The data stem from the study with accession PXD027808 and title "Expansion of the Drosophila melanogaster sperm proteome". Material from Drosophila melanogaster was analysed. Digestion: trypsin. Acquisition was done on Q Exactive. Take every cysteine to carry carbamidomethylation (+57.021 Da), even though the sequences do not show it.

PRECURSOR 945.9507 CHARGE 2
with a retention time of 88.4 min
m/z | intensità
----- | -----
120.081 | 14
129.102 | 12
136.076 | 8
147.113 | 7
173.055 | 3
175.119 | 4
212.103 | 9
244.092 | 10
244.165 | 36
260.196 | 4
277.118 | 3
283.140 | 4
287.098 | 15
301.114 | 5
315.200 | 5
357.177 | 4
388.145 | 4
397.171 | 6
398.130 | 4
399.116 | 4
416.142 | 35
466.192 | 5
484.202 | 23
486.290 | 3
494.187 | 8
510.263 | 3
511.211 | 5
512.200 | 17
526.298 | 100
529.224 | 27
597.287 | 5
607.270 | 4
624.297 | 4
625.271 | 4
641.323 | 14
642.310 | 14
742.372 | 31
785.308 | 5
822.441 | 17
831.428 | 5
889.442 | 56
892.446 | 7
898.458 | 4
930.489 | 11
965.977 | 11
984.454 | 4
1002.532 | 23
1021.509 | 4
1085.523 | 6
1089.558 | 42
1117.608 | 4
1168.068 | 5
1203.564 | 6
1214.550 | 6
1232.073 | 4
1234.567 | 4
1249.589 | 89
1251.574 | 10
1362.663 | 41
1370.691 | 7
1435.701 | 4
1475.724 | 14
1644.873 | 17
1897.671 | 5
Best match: DGNELLCSLFTDPNAPK (confidence 0.99)
Molecular formula: C81H127N21O29S
Monoisotopic mass: 1889.8829 Da
Precursor error: +2.1 ppm
Explained intensity: 74%
Protein match: Caldesmon-related protein (Crtp, Q9U484)
Position in protein: 63-79
Taxon: Drosophila melanogaster
Observed mass: 1889.887 Da
Order taken from the database: D1-G2, P13-N14
Matched peaks: y1 (147.11), y2 (244.17), y3 (315.20), y5 (526.30), y6 (641.32), y7 (742.37), y8 (889.44), y9 (1002.53), y10 (1089.56), y11 (1249.59), y12 (1362.66), b2 (173.06), b3 (287.10), b4 (416.14), b5 (529.22), b6 (642.31), y1-H2O (129.10), b4-H2O (398.13), b4-NH3 (399.12), b5-H2O (511.21), b5-NH3 (512.20), b6-H2O (624.30), b7-NH3 (785.31), b9-H2O (984.45), a4 (388.15), internal PN (212.10), internal NE (244.09), internal PNA (283.14), internal GNE (301.11), internal NEL (357.18), imm(F) (120.08)